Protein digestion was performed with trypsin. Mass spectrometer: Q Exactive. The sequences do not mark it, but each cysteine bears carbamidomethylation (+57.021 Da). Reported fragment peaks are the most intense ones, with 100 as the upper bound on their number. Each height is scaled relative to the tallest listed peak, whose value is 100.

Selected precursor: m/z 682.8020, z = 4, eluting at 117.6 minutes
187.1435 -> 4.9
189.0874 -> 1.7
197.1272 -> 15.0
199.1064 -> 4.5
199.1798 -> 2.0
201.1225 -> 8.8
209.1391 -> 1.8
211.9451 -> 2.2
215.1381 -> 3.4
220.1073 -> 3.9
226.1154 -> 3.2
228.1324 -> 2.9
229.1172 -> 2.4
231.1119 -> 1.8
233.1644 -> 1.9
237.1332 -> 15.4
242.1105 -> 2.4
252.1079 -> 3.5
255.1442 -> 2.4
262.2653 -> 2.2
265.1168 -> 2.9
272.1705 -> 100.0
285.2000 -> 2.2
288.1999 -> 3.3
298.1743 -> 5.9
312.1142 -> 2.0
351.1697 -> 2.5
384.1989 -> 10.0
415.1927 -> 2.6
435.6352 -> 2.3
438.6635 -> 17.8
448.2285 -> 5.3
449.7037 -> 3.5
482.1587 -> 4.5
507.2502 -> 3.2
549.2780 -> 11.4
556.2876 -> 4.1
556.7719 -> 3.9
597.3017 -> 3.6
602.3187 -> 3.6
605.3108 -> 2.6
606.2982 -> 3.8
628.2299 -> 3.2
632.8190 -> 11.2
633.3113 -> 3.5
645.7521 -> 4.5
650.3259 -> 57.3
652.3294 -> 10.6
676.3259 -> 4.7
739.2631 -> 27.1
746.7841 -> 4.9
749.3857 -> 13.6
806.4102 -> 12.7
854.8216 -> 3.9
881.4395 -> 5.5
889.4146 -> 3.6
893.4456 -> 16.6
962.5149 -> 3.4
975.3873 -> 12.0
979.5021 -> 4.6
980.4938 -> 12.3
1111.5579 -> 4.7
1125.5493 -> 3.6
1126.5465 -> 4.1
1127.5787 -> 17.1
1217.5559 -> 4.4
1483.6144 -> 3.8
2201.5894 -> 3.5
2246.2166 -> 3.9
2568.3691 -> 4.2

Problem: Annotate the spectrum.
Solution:
- y2, 272.17
- y5, 602.32
- y12++, 676.33
- b2, 252.11
- b4, 482.16
- b6, 739.26
- b7++, 438.66
- b8, 975.39
- b10++, 645.75
- b12++, 746.78
- b14++, 854.82
- y2-NH3, 255.14
- internal-VWE, 415.19

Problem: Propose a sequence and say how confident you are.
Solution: HNDDEQHVWESDSEAFTVSKDPR
P(correct): 99%

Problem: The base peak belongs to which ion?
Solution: Assignment for m/z 272.1705: y2, i.e. the last 2 residues (PR), charge 1+.

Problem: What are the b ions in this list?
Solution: b2, b4, b6, b7, b8, b10, b12 and b14.

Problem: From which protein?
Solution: HSP90B (MEDL_30204, A0A8S3S5L7), residues 216 to 238.